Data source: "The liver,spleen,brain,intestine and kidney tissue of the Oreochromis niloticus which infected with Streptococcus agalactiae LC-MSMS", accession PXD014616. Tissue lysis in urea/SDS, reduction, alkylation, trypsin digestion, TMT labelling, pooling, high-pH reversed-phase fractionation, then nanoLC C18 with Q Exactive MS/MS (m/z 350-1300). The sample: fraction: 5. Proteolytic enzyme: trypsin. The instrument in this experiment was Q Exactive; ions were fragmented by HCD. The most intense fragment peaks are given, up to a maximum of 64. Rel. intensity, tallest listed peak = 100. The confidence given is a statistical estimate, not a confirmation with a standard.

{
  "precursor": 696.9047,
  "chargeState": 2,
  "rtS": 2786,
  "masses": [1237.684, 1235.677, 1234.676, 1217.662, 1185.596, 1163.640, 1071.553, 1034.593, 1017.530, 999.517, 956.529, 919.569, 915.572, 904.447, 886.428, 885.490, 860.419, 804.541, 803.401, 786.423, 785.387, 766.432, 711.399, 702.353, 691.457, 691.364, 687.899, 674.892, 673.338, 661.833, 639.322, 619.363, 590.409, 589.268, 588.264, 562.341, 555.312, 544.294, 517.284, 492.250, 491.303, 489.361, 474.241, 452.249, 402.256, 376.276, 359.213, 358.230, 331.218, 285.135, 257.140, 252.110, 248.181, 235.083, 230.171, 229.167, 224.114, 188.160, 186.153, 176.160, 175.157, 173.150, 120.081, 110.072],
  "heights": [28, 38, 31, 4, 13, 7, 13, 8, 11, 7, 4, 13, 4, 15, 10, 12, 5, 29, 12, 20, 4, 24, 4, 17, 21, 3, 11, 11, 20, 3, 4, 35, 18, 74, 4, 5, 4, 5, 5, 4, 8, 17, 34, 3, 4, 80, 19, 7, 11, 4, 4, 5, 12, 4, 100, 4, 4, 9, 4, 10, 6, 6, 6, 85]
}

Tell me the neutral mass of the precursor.
Using (m/z − 1.00728) × 2, the mass is 1391.795 Da.

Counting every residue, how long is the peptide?
8 amino acid residues.

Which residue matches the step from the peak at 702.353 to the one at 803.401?
Observed 101.048, residue mass 101.048, matched to threonine (T).

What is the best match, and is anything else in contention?
- [+229.1629]-EDDITTIK[+229.1629] - 0.99

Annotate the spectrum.
cleaved tag at 230.17 | a1 at 331.22 | b1 at 359.21 | y1 at 376.28 | b2 at 474.24 | y2 at 489.36 | b3 at 589.27 | y3 at 590.41 | precursor-H2O^2+ at 687.90 | y4 at 691.46 | b4 at 702.35 | b5-H2O at 785.39 | b5 at 803.40 | y5 at 804.54 | b6 at 904.45 | y6 at 919.57 | b7-H2O at 999.52 | b7 at 1017.53 | y7 at 1034.59
Probable second peptide in the scan: [+229.1629]-QGEELVADNHFGADK[+229.1629], 3+, precursor 696.70. Ions: y2 at 491.30 | b3 at 544.29 | y3 at 562.34 | y4 at 619.36 | b4 at 673.34 | y5 at 766.43 | b5 at 786.42 | b6 at 885.49 | b7 at 956.53 | b8 at 1071.55 | b9 at 1185.60